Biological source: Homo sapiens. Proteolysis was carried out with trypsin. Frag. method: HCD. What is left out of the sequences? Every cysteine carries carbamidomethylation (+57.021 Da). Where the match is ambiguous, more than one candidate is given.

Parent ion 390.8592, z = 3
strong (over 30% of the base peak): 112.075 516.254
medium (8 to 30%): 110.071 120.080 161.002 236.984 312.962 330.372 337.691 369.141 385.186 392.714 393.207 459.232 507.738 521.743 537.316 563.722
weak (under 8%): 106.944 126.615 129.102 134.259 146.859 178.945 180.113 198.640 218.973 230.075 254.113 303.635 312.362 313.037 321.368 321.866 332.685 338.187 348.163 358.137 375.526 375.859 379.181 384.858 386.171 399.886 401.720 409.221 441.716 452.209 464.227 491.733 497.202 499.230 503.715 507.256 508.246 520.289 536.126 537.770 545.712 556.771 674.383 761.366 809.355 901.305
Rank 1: (+42.01)-PNDQHFSRK (prob. 98%)
Error: -1.7 ppm
Share of listed intensity explained: 64%
Protein match: Cation-independent mannose-6-phosphate receptor (IGF2R, P11717)
Taxon: Homo sapiens
Observed mass: 1169.556 Da
Labelled peaks: 112.075: a1 | 516.254: y8^2 | 110.071: Imm-H | 537.316: y4 | 393.207: y6-NH3^2 | 459.232: y7^2 | 507.738: y8-NH3^2 | 385.186: precursor-NH3^3 | 369.141: b3 | 392.714: y6-H2O^2 | 120.080: Imm-F | 337.691: y5^2 | 674.383: y5 | 401.720: y6^2 | 129.102: y1-H2O | 497.202: b4 | 384.858: precursor-H2O^3 | 520.289: y4-NH3 | 507.256: y8-H2O^2 | 230.075: internal ND | 254.113: b2 | 358.137: internal NDQ